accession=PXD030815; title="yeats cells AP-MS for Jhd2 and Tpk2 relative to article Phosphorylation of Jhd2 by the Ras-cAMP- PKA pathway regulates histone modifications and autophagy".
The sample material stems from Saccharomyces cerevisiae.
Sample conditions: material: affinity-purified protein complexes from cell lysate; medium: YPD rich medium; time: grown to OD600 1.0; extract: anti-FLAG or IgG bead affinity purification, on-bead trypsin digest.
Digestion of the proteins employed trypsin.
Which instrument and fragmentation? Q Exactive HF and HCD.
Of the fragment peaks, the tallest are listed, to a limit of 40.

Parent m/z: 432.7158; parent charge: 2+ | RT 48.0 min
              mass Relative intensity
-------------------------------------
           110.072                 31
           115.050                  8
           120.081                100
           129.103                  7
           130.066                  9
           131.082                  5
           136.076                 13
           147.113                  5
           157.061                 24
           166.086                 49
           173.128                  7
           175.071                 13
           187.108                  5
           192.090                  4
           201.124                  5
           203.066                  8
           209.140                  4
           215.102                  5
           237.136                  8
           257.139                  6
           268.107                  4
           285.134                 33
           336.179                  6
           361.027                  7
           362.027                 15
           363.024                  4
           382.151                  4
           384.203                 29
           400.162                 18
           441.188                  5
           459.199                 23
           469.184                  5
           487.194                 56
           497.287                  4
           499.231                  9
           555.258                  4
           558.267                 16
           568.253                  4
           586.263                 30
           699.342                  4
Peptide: SDFHVLF 0.90
Modified residues: none
Molecular formula: C42H57N9O11
Calculated monoisotopic mass: 863.4178 Da
Explained intensity: 76%
Observed mass: 863.417 Da
Fragment ions: 120.08 -> imm. F; 487.19 -> b4; 166.09 -> y1; 285.13 -> FH internal; 110.07 -> imm. H; 586.26 -> b5; 384.20 -> FHV internal; 459.20 -> a4; 400.16 -> DFH internal; 558.27 -> a5; 175.07 -> a2; 499.23 -> DFHV internal; 237.14 -> HV internal; 203.07 -> b2; 257.14 -> FH-CO internal; 469.18 -> b4-H2O; 568.25 -> b5-H2O; 209.14 -> HV-CO internal; 497.29 -> y4-H2O; 699.34 -> b6